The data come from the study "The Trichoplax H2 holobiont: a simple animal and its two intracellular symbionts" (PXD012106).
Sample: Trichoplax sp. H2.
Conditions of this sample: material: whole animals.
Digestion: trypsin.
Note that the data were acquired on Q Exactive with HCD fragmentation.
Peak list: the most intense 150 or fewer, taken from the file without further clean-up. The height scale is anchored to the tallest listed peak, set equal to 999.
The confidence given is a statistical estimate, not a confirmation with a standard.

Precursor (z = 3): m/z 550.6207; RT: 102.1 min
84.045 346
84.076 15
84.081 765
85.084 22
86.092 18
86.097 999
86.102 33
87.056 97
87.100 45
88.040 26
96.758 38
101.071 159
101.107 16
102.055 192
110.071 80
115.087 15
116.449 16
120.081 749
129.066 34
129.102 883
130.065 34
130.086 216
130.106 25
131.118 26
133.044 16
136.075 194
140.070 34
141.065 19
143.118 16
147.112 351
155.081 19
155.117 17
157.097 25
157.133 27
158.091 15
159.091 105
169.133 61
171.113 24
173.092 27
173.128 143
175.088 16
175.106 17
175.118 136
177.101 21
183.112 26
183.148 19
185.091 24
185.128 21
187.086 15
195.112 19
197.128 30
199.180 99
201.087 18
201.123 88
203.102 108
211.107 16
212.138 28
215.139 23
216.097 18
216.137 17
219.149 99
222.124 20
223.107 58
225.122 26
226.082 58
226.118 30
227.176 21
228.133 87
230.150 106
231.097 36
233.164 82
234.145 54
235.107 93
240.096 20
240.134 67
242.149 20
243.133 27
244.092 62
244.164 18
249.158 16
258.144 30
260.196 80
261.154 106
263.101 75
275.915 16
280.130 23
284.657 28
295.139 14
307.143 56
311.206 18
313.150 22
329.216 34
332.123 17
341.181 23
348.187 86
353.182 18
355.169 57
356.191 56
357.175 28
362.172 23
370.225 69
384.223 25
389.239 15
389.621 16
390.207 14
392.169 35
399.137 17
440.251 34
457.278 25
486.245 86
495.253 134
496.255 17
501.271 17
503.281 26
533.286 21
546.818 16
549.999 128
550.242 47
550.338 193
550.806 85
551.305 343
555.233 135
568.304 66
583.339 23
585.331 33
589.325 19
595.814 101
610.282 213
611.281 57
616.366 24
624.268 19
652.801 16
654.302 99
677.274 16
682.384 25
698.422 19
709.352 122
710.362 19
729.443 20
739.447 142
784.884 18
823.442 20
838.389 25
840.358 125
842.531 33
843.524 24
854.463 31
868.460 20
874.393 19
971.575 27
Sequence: TKVQQLNEVDFSNK - near certain
Formula: C71H116N20O25 | Precursor mass error: -1.1 ppm | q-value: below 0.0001 | Neutral mass: 1648.840 Da | Order taken from the database: T1-K2
What each peak is: E-18 immonium (84.045); K-17 immonium (84.081); K-17 immonium iso1 (85.084); L/I immonium (86.097); N immonium (87.056); L/I immonium iso1 (87.100); D immonium (88.040); Q immonium (101.071); K immonium (101.107); E immonium (102.055); F immonium (120.081); y1-18 (129.102); y1-17 (130.086); y1-18 iso1 (130.106); y1 (147.112); b2-18 (212.138); b2 (230.150); y2 (261.154); b5-17^2 (284.657); b3-18 (311.206); b3 (329.216); y3 (348.187); internal VQQ (356.191); internal LNE (357.175); internal VDF (362.172); b4-17 (440.251); b4 (457.278); y4 (495.253); y4 iso1 (496.255); b5-17 (568.304); b5 (585.331); y5 (610.282); y5 iso1 (611.281); y11-17^2 (652.801); b6 (698.422); y6 (709.352); y7 (838.389)